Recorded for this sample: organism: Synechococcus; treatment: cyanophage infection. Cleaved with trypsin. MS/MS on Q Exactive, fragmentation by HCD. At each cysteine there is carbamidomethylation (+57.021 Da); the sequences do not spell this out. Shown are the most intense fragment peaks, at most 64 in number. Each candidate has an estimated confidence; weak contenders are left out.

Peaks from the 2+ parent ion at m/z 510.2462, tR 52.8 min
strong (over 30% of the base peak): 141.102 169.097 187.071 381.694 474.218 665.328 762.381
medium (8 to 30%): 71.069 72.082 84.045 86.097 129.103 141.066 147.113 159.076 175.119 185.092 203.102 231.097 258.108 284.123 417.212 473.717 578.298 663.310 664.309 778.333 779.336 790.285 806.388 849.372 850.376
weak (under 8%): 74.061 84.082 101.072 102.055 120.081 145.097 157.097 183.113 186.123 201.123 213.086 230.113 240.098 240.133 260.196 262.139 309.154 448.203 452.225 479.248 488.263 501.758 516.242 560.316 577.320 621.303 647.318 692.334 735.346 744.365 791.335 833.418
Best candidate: ADAPSGTCIK
ID confidence: confident
Formula: C41H70N12O16S | Monoisotopic mass: 1018.4753 Da | Share of listed intensity explained: 56% | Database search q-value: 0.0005
Marked peaks: 147.113 y1, 260.196 y2, 578.298 y5, 665.328 y6, 762.381 y7, 381.694 y7^2, 833.418 y8, 417.212 y8^2, 187.071 b2, 258.108 b3, 129.103 y1-H2O, 647.318 y6-H2O, 744.365 y7-H2O, 240.098 b3-H2O, 159.076 a2, 230.113 a3, 141.102 int AP-CO, 157.097 int PS-CO, 169.097 int AP, 185.092 int PS, 284.123 int DAP, 74.061 Imm-T, 84.082 Imm-K-NH3, 86.097 Imm-L/I